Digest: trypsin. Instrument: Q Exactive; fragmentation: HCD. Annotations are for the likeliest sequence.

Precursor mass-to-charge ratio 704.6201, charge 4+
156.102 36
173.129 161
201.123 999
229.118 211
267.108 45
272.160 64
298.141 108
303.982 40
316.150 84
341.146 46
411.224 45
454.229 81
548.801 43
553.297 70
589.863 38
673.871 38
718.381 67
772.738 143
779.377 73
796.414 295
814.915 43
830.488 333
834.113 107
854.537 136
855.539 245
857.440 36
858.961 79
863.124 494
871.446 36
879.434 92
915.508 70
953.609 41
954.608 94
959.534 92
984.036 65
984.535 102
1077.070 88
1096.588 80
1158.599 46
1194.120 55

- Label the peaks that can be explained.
  830.49 y8
959.53 y9 +E
1096.59 y10 +H
548.80 y10(2+)
673.87 y12(2+) +HL
858.96 y15(2+) +LQE
915.51 y16(2+) +L
984.04 y17(2+) +H
1077.07 y19(2+) +GE
718.38 y19(3+)
1158.60 y20(2+) +Y
772.74 y20(3+)
1194.12 y21(2+) +A
796.41 y21(3+)
834.11 y22(3+) +I
863.12 y23(3+) +S
229.12 b2 +DI
316.15 b3 +S
857.44 b23(3+)
298.14 b3-H2O
411.22 b4-H2O
201.12 a2
267.11 internal-EH
272.16 internal-SIA
984.54 y17(2+) iso1

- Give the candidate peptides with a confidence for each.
  DISIAYGEHLLQEHLHEPAGLVFAR (0.99)
Probably mixed in: DPQLVPILIEAAK (2+, m/z 703.92): b3 341.15, b4 454.23, b5 553.30, y8 854.54, y9 953.61